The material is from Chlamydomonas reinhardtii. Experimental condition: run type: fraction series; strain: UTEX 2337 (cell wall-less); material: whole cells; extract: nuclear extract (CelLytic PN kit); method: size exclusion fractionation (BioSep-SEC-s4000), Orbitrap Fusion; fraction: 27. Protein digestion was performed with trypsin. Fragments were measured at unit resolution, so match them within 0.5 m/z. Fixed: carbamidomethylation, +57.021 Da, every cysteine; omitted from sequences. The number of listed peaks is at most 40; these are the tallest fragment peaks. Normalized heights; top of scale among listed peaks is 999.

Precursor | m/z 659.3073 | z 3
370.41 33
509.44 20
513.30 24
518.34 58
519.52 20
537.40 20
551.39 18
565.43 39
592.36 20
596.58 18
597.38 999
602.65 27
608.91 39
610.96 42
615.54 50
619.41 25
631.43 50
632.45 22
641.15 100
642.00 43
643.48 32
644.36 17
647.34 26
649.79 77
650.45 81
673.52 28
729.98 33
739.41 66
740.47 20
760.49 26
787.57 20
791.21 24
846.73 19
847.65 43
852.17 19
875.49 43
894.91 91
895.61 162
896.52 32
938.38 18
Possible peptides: {"INDRYEFYDELDLDR": 0.90}
Modified residues: none | Chemical formula: C87H126N22O31 | Theoretical neutral mass: 1974.8959 Da | Intensity explained: 15% | Measured neutral mass: 1974.900 Da | Residues the ladder does not order: I1-R4, Y5-Y8, D12-R15
What each peak is: 739.41 [y11++], 518.34 [y4], 631.43 [y5], 875.49 [y7], 608.91 [b9++], 729.98 [b11++], 673.52 [b10++], 760.49 [y6], 632.45 [y5 isotope], 519.52 [y4 isotope]